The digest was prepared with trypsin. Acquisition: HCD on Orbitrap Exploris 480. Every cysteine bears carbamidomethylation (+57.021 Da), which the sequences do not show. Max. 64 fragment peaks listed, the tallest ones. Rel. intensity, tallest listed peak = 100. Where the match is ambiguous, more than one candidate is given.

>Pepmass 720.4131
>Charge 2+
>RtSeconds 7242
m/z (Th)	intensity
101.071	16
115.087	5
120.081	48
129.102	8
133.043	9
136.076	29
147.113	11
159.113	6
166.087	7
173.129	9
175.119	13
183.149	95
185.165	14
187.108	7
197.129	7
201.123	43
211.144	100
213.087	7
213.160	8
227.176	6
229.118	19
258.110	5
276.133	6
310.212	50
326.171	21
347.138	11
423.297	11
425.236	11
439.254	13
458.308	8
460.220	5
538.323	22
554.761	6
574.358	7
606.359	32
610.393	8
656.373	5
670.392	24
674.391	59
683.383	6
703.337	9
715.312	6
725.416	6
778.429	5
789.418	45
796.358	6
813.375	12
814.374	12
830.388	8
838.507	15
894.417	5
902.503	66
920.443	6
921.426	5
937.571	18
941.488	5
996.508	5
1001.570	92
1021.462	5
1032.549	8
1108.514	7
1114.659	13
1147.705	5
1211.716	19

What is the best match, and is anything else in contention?
DIPIVIDPVM(+15.99)IAK 0.99

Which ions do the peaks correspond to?
y1-H2O+ = 129.102; y1+ = 147.113; a2+ = 201.123; b2+ = 229.118; internal PIV = 310.212; b3+ = 326.171; internal IPIV = 423.297; b4+ = 439.254; b5+ = 538.323; y11-CH4SO++ = 574.358; y11++ = 606.359; y6-CH4SO+ = 610.393; y6+ = 674.391; y7-CH4SO+ = 725.416; y7+ = 789.418; y8-CH4SO+ = 838.507; y8+ = 902.503; y9-CH4SO+ = 937.571; y9+ = 1001.570; y10+ = 1114.659; y11-CH4SO+ = 1147.705; y11+ = 1211.716

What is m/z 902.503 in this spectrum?
Peak m/z 902.503 -> y8+: the last 8 residues (IDPVMIAK), charge 1+.